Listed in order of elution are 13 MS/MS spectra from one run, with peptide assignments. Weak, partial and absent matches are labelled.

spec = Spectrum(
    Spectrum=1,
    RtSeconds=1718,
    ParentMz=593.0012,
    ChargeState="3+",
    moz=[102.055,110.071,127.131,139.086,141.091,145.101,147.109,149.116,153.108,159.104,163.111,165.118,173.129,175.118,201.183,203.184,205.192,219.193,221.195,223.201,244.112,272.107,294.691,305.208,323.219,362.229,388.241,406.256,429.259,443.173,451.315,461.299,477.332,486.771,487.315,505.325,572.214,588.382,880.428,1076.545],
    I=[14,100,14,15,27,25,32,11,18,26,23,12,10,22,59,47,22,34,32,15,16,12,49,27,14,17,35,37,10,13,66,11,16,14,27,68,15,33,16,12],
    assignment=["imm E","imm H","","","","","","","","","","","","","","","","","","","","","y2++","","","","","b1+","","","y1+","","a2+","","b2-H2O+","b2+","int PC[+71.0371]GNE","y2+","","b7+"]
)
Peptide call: [+304.2054]-TVPC[+71.0371]GNELHK[+304.2054]
Assignment confidence: low, 55%

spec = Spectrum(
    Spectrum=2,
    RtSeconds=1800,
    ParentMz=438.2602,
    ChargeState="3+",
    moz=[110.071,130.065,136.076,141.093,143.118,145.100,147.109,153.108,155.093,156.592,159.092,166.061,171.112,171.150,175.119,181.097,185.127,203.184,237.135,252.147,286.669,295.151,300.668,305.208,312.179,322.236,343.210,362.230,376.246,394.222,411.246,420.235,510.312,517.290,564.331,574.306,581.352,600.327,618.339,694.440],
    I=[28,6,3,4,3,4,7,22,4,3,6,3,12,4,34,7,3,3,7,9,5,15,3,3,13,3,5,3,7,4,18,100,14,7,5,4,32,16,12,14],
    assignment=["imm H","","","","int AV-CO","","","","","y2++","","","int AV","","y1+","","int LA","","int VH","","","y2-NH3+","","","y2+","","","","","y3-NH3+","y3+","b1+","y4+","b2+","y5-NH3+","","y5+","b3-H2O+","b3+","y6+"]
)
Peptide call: [+304.2054]-DPTLAVVHR selected as M+1
Assignment confidence: very high, 99%
Modified residues: an iTRAQ 8-plex tag on the N-terminus | Calculated mass: 1310.7613 Da | Intensity explained: 75% | Bonds covered: 8 of 8

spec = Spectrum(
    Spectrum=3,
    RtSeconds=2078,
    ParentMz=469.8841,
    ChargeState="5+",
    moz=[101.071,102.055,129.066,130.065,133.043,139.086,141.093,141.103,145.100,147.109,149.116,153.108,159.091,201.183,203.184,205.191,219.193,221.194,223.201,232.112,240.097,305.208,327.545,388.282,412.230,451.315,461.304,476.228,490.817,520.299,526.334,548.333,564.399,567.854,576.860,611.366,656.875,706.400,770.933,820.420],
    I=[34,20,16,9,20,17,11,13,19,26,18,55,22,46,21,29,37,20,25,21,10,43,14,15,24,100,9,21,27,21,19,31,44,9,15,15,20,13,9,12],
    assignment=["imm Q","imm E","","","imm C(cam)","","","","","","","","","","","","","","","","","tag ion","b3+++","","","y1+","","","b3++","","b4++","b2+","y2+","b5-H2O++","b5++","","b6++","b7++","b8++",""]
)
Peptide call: K[+304.2054]DK[+304.2054]ATC[+57.0215]VEQILK[+304.2054]
Assignment confidence: moderate, 75%
Runners-up: [+304.2054]-KDK[+304.2054]ATC[+57.0215]VEQILK[+304.2054] [very low, 25%]

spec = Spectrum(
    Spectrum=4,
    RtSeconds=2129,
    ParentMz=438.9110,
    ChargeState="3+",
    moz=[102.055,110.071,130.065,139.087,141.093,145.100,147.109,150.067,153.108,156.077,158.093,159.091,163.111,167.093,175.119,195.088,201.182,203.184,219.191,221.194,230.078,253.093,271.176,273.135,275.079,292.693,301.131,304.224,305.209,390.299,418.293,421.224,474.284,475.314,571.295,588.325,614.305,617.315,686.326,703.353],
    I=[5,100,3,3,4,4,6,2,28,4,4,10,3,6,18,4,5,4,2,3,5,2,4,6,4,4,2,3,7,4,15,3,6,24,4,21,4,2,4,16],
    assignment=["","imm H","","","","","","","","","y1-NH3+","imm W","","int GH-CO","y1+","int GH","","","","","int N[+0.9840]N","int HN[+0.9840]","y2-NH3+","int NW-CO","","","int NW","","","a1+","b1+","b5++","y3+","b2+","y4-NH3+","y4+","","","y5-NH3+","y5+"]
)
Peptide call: [+304.2054]-LGHN[+0.9840]NWLR
Assignment confidence: very high, 98%
Modified residues: an iTRAQ 8-plex tag on the N-terminus and deamidation on N4 | Calculated mass: 1313.7147 Da | Precursor error: -2.7 ppm | Intensity explained: 72% | Bonds covered: 6 of 7 | From protein: Ubiquitin protein ligase E3 component n-recognin 4 (UBR4, A0A452FNZ8)

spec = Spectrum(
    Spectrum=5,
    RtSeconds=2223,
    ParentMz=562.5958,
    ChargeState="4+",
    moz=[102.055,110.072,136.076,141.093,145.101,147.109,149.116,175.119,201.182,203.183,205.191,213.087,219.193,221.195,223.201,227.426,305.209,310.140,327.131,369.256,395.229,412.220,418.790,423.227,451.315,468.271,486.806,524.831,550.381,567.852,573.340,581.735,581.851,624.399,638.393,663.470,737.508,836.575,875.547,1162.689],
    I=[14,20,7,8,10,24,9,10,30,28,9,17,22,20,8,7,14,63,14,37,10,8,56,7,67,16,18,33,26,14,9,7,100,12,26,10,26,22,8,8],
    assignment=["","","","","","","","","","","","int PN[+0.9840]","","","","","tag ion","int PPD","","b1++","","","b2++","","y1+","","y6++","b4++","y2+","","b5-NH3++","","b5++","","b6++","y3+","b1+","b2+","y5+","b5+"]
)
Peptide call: [+304.2054]-K[+304.2054]VPN[+0.9840]NIPPDIVK[+304.2054]
Assignment confidence: high, 90%
Runners-up: [+304.2054]-K[+304.2054]VPNN[+0.9840]IPPDIVK[+304.2054] [very low, 5%]
Modified residues: an iTRAQ 8-plex tag on the N-terminus, an iTRAQ 8-plex tag on K1, deamidation on N4 and an iTRAQ 8-plex tag on K12 | Calculated mass: 2246.3766 Da | Precursor error: -10.0 ppm | Intensity explained: 63% | Bonds covered: 9 of 11

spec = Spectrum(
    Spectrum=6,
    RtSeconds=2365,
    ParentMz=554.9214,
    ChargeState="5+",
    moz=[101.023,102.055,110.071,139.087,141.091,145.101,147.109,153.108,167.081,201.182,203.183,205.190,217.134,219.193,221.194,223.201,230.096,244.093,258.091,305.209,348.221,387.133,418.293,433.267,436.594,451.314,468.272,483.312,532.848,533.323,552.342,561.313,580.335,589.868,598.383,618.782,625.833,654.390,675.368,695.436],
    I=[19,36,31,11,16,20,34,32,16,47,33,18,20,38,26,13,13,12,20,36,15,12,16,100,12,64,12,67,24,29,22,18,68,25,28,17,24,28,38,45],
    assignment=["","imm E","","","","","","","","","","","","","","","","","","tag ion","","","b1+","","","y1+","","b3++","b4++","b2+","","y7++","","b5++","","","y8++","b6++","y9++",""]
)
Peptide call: [+304.2054]-IDK[+304.2054]VNEIVETNRPDSK[+304.2054] selected as M+1
Assignment confidence: very high, 99%
Modified residues: an iTRAQ 8-plex tag on the N-terminus, an iTRAQ 8-plex tag on K3 and an iTRAQ 8-plex tag on K16 | Calculated mass: 2768.5800 Da | Intensity explained: 35% | Bonds covered: 10 of 15 | From protein: 26S proteasome non-ATPase regulatory subunit 6 (PSMD6, A0A8C2XSX9)

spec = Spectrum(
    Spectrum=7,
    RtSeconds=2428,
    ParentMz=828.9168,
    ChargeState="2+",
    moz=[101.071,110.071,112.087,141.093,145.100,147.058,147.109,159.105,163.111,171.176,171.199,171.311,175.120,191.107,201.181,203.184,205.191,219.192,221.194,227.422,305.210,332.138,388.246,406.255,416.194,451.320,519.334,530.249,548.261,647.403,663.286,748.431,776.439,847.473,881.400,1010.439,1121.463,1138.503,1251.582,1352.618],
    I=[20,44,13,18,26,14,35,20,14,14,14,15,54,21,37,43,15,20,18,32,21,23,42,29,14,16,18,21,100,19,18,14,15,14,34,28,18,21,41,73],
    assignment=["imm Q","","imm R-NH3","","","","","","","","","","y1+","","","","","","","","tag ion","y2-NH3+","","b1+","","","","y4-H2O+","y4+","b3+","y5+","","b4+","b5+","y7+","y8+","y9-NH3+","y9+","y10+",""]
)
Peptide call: [+304.2054]-TLQEAFDQAC[+71.0371]R
Assignment confidence: moderate, 75%

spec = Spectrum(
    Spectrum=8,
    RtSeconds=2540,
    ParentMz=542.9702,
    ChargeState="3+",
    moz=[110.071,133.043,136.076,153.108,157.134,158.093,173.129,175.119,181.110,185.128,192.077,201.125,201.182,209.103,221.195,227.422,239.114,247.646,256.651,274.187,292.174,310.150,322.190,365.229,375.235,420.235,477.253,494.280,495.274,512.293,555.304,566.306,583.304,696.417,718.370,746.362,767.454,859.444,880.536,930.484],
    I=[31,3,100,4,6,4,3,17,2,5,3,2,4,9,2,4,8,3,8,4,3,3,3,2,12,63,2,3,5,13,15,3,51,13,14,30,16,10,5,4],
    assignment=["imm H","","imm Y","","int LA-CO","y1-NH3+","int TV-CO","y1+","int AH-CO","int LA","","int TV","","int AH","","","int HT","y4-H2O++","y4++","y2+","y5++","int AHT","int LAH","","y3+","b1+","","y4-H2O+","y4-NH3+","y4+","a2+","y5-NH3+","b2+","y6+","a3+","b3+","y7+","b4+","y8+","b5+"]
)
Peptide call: [+304.2054]-DYYLALAHTVR selected as M+1
Assignment confidence: very high, 99%
Modified residues: an iTRAQ 8-plex tag on the N-terminus | Calculated mass: 1624.8880 Da | Intensity explained: 95% | Bonds covered: 10 of 10

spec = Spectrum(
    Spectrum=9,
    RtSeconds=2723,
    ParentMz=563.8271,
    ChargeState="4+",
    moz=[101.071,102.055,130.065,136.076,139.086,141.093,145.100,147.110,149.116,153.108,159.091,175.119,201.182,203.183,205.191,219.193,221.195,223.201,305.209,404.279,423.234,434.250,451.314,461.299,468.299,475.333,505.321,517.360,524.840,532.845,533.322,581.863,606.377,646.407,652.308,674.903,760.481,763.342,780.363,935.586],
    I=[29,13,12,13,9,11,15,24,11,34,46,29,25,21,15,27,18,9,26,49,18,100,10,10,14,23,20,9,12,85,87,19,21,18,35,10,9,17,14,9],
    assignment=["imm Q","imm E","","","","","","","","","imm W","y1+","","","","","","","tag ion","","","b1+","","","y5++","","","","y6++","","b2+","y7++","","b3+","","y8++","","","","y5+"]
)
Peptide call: [+304.2054]-EVIQEWNLTNIK[+304.2054]R selected as M+1
Assignment confidence: high, 85%
Runners-up: [+304.2054]-EVIQ[+0.9840]EWNLTNIK[+304.2054]R [very low, 10%]
Modified residues: an iTRAQ 8-plex tag on the N-terminus and an iTRAQ 8-plex tag on K12 | Calculated mass: 2250.2946 Da | Intensity explained: 42% | Bonds covered: 8 of 12

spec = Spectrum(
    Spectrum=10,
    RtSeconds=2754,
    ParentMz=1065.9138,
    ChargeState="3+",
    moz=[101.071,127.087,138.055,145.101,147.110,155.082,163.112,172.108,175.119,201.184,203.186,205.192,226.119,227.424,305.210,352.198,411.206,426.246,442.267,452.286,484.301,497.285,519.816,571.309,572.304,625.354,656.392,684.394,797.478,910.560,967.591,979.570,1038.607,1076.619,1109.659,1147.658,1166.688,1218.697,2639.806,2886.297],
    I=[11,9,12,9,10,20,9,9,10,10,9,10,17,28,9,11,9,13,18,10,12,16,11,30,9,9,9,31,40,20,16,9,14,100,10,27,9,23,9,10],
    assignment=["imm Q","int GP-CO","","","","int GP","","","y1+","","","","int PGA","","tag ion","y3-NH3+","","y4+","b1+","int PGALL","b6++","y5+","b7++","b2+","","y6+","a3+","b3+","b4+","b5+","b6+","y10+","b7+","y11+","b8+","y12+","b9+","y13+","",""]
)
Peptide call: [+304.2054]-HELLLGAAGSGPGAGQQQAAPGALLQAGPPR selected as M+1
Assignment confidence: high, 95%
Modified residues: an iTRAQ 8-plex tag on the N-terminus | Calculated mass: 3193.7263 Da | Intensity explained: 78% | Bonds covered: 17 of 30 | From protein: U5 small nuclear ribonucleoprotein 40 kDa protein (SNRNP40, A0A452DZM1)

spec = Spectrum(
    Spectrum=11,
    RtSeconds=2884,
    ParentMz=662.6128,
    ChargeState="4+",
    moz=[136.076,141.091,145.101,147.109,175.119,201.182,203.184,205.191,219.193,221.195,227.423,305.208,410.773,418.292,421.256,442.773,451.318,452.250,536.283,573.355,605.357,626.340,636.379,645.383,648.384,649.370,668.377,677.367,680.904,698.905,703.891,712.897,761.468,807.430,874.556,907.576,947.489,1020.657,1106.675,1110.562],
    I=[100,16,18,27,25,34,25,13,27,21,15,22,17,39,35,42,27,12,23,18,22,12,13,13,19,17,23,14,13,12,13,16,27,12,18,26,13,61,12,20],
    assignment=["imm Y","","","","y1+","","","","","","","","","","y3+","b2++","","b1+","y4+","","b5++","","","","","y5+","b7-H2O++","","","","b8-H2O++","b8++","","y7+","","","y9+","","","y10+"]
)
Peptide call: [+304.2054]-M[+15.9949]K[+304.2054]PLDGSALYT[-18.0106]GSALDFVR
Assignment confidence: moderate, 70%
Runners-up: [+304.2054]-M[+15.9949]K[+304.2054]PLDGSALYTGS[-18.0106]ALDFVR [very low, 15%]

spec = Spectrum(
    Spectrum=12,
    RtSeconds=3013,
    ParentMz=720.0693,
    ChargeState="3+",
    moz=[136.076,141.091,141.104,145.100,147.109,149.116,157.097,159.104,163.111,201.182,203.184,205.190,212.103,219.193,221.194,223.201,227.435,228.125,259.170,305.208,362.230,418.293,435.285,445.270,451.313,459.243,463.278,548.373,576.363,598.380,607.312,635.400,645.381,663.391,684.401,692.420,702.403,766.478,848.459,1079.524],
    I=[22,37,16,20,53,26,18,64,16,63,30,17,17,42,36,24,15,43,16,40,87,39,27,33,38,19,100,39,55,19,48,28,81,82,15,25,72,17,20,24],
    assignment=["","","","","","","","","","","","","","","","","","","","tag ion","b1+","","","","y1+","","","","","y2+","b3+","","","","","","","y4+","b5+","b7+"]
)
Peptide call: [+304.2054]-GC[+71.0371]ALQC[+57.0215]AILSPAFK[+304.2054]
Assignment confidence: moderate, 75%

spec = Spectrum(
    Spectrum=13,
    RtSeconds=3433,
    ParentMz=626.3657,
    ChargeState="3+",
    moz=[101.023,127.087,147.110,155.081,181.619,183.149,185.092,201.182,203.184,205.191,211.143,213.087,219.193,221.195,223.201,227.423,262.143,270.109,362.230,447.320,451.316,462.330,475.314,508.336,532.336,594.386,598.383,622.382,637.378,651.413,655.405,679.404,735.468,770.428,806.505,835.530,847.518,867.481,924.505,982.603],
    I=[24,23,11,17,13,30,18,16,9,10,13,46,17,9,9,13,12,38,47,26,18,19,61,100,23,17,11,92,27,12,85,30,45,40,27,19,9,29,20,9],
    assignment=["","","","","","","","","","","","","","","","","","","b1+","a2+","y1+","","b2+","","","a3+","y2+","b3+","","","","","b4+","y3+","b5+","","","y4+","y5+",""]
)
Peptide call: [+304.2054]-GIFLAFGPD[+57.0215]FK[+304.2054]
Assignment confidence: low, 60%

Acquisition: This sample is of Capra hircus origin. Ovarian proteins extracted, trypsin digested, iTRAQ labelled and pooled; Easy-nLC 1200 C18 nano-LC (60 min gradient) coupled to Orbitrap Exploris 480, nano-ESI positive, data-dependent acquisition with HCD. Sample details: strain: Anhui white goat; material: ovary; itraq mix: prepubertal and pubertal ovaries. Proteolysis: trypsin.